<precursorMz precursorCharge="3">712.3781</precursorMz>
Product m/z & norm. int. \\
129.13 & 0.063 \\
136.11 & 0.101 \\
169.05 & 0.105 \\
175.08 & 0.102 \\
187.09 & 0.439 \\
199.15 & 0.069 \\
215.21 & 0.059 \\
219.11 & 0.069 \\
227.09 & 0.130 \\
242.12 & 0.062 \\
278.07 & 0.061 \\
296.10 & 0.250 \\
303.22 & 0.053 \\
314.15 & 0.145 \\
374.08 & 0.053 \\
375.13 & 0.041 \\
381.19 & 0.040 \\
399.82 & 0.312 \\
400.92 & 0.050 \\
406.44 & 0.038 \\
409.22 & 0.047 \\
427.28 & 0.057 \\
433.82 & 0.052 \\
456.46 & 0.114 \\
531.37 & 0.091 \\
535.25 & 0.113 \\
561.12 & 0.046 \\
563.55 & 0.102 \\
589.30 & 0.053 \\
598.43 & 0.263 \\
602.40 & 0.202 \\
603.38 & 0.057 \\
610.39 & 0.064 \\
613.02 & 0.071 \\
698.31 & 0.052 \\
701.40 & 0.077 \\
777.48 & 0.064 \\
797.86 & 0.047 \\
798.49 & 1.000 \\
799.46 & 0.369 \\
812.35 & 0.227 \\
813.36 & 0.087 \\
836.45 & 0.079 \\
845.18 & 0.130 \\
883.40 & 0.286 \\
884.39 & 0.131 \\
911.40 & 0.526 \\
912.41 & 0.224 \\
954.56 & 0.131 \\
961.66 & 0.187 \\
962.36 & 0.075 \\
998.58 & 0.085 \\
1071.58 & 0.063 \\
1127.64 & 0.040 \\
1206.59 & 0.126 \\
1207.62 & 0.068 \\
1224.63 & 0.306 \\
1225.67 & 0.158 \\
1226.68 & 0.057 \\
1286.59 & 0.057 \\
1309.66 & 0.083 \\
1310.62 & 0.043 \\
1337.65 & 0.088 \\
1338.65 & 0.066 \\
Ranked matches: {"RSYQYNVPESLPVASVVAR": "firm"}
PTMs: none
Precursor error: -2.2 ppm
Intensity explained: 60%
Backbone bonds with an ion: 11 of 18
From protein: Cadherin-7 (Cdh7, Q8BM92)
Position in protein: 265-283
Taxon: Mus musculus
Precursor neutral mass: 2134.112 Da
Peak identities:
| m/z | ion |
|---|---|
| 129.13 | a1+ |
| 136.11 | Imm-Y |
| 175.08 | y1+ |
| 227.09 | b2-NH3+ |
| 399.82 | y8++ |
| 427.28 | y4-NH3+ |
| 456.46 | y9++ or b7++ |
| 531.37 | y5+ |
| 535.25 | b4+ |
| 602.40 | y6+ |
| 603.38 | y6+ isotope |
| 698.31 | b5+ |
| 701.40 | y7+ |
| 798.49 | y8+ |
| 799.46 | y8+ isotope |
| 812.35 | b6+ |
| 813.36 | b6+ isotope |
| 883.40 | a7+ |
| 911.40 | b7+ |
| 912.41 | b7+ isotope |
| 998.58 | y10+ |
| 1127.64 | y11+ |
| 1206.59 | b10-H2O+ or y12-H2O+ |
| 1224.63 | y12+ |
| 1225.67 | y12+ isotope |
| 1309.66 | a11+ |
| 1337.65 | b11+ |
| 1338.65 | b11+ isotope |

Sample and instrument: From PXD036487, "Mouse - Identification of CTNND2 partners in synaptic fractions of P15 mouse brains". The sample derives from Mus musculus. The study seeks binding partners of the synaptic protein CTNND2 (delta-catenin) in developing synapses. Synaptic membrane fractions from postnatal day 15 mouse brains were immunoprecipitated with an anti-CTNND2 antibody or control rabbit IgG, and the bound proteins were identified by LC-MS/MS. Cleaved with trypsin. Mass spectrometer Orbitrap Fusion, fragmentation HCD. Fragment m/z values are accurate only to about 0.5.